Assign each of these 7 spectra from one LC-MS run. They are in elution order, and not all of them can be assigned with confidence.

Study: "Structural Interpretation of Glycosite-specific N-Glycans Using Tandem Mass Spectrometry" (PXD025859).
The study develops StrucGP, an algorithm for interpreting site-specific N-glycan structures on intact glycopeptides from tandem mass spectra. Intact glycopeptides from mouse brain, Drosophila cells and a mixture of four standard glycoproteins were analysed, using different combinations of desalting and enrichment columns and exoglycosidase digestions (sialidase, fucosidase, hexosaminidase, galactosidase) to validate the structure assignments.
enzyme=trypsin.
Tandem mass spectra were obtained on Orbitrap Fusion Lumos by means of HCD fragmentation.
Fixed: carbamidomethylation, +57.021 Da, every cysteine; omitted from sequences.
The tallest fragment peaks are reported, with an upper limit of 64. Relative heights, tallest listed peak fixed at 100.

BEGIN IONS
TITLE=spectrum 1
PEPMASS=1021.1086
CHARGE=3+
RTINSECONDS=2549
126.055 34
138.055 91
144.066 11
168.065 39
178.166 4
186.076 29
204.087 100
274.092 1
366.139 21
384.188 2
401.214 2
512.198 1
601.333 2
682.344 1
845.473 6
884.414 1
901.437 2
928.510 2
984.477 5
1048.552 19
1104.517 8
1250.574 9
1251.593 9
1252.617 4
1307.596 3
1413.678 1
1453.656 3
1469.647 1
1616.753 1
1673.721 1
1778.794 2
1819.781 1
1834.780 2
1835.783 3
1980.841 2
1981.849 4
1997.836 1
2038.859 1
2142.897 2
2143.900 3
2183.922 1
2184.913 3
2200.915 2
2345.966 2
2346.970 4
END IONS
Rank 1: no peptide assigned

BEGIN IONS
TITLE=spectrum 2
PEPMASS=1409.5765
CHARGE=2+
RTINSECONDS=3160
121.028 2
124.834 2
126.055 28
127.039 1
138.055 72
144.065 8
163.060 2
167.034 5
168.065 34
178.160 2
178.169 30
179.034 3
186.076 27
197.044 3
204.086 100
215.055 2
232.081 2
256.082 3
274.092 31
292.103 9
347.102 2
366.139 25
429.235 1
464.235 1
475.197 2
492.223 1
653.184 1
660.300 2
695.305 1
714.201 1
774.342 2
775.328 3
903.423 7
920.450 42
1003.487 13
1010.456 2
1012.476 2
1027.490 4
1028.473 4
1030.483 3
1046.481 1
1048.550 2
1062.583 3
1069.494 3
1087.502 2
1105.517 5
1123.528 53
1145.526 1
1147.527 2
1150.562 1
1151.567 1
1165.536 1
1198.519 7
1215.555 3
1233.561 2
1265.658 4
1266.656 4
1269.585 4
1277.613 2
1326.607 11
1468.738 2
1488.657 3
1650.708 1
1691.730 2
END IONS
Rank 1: LSVECAN[Glycan:HexNAc4Hex4Fuc1NeuAc1]K, probability 90%
Formula: C110H184N16O66S
Backbone bonds with an ion: 3 of 7
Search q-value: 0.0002
Taxon: Mus musculus
Peak identities:
- 204.086: HexNAc
- 138.055: HexNAc fragment
- 1123.528: Y1
- 920.450: Y0
- 168.065: HexNAc-2H2O
- 274.092: NeuAc-H2O
- 186.076: HexNAc-H2O
- 366.139: HexHexNAc
- 1326.607: Y2
- 292.103: NeuAc
- 144.065: HexNAc fragment
- 1269.585: Y1+Fuc
- 1488.657: Y3
- 660.300: b6
- 774.342: b7
- 475.197: y4-NH3
- 1650.708: Y4
- 429.235: b4
- 492.223: y4

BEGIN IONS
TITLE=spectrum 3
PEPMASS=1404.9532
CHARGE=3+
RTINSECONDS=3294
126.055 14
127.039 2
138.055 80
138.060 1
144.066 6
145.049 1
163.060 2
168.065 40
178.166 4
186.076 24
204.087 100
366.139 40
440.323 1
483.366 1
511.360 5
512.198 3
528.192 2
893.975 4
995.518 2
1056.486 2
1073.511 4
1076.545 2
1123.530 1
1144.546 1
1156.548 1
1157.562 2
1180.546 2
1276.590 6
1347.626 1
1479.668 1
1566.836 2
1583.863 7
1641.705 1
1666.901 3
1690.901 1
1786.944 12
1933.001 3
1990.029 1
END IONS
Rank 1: no confident match

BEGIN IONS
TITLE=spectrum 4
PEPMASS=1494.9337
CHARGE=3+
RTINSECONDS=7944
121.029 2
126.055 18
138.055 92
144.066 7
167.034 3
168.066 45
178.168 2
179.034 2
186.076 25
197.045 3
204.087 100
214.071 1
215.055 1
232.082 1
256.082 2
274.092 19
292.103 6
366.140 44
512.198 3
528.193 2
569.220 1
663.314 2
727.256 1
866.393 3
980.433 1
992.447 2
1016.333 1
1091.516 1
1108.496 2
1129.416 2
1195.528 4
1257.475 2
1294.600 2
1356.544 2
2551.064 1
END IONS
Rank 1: unassigned

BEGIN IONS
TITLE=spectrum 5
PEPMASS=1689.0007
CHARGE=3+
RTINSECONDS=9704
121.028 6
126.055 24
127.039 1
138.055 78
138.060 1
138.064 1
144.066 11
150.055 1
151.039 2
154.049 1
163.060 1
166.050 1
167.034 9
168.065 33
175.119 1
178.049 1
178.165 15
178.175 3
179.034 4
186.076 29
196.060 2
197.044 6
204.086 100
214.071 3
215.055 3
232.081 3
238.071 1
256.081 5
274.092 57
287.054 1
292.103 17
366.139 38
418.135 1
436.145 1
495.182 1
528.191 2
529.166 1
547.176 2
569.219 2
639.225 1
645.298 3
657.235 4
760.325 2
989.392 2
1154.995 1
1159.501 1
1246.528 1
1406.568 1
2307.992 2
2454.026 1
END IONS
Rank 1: LDWLGN[Glycan:HexNAc7Hex5Fuc1NeuAc2]CSGLNDDSYGYR, probability 90%
Formula: C204H314N34O112S
Backbone bonds with an ion: 7 of 17
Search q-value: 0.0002
Taxon: Mus musculus
Peak identities:
- 204.086: HexNAc
- 138.055: HexNAc fragment
- 274.092: NeuAc-H2O
- 366.139: HexHexNAc
- 168.065: HexNAc-2H2O
- 186.076: HexNAc-H2O
- 292.103: NeuAc
- 144.066: HexNAc fragment
- 657.235: HexHexNAcNeuAc
- 645.298: y5
- 760.325: y6
- 2307.992: Y1
- 528.191: Hex2HexNAc
- 989.392: y8
- 175.119: y1
- 1246.528: y11
- 1406.568: y12
- 1159.501: y10
- 2454.026: Y1+Fuc

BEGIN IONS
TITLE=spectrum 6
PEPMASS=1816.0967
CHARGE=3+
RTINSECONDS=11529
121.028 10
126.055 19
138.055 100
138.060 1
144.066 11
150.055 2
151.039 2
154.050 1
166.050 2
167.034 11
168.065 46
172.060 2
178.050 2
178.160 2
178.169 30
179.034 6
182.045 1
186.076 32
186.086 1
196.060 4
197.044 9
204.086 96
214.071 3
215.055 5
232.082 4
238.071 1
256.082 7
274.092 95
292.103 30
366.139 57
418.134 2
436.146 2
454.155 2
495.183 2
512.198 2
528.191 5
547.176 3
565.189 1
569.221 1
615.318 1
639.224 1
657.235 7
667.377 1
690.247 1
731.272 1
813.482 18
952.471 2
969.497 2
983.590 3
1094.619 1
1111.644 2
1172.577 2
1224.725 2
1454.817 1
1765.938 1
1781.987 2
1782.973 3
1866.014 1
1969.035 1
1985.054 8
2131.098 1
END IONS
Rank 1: NN[Glycan:HexNAc6Hex7Fuc1NeuAc4]VTEIQGIPGAASGLIK as its M+1 isotope, probability 90%
Formula: C217H358N32O127
Backbone bonds with an ion: 5 of 17
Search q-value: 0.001
Peak identities:
- 138.055: HexNAc fragment
- 204.086: HexNAc
- 274.092: NeuAc-H2O
- 366.139: HexHexNAc
- 168.065: HexNAc-2H2O
- 186.076: HexNAc-H2O
- 292.103: NeuAc
- 813.482: y9
- 144.066: HexNAc fragment
- 1985.054: Y1
- 657.235: HexHexNAcNeuAc
- 528.191: Hex2HexNAc
- 983.590: y11
- 1111.644: y12
- 969.497: b9
- 1224.725: y13
- 512.198: HexHexNAcFuc
- 952.471: b9-NH3
- 2131.098: Y1+Fuc
- 1454.817: y15
- 1094.619: y12-NH3
- 186.086: int QG

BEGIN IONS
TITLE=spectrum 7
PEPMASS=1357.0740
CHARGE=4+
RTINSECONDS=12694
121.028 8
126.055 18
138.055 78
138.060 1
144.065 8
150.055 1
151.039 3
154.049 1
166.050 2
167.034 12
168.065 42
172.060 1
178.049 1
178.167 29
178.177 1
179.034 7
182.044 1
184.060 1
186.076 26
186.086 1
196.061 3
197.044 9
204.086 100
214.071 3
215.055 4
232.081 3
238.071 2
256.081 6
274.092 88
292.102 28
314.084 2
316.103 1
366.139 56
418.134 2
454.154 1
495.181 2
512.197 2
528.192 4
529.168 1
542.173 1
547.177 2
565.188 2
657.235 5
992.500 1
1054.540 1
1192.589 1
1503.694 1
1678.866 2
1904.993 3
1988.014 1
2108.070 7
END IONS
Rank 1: none found